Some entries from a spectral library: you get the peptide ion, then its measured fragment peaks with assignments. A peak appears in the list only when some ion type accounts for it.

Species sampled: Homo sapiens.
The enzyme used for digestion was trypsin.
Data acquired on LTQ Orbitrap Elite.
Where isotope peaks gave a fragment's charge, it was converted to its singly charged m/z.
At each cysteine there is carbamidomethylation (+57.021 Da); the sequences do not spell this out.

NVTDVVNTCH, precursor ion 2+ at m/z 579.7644
110.072=130 H immonium
133.043=74 C(cam) immonium
156.077=86 y1
186.124=999 a2
214.118=248 b2
298.095=34 y2-H2O
315.164=35 b3
316.108=103 y2
417.155=71 y3
430.193=53 b4
531.200=134 y4
630.266=159 y5
729.342=135 y6
844.369=159 y7
927.406=43 y8-H2O
945.411=623 y8
Match confidence: 99%

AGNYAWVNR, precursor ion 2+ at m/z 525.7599
129.066=187 b2
136.076=268 Y immonium
172.073=145 internal GN
175.118=141 y1
243.109=430 b3
289.162=144 y2
388.229=286 y3
574.312=946 y4
645.346=999 y5
808.405=302 y6
Match confidence: 99%

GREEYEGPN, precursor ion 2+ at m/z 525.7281
133.061=99 y1
136.076=130 Y immonium
212.104=59 y2-H2O
213.087=144 y2-NH3
230.114=725 y2
270.108=138 y3-NH3
287.136=349 y3
472.214=176 b4
607.285=45 a5
635.278=224 b5
736.327=200 a6
764.320=698 b6
803.328=176 b7-H2O
821.342=999 b7
Match confidence: 99%

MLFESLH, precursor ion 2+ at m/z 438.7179
110.071=184 H immonium
120.081=237 F immonium
156.077=551 y1
217.137=999 a2
245.132=229 b2
269.160=113 y2
356.194=210 y3
364.149=134 internal FES
632.302=575 y5
Match confidence: 95%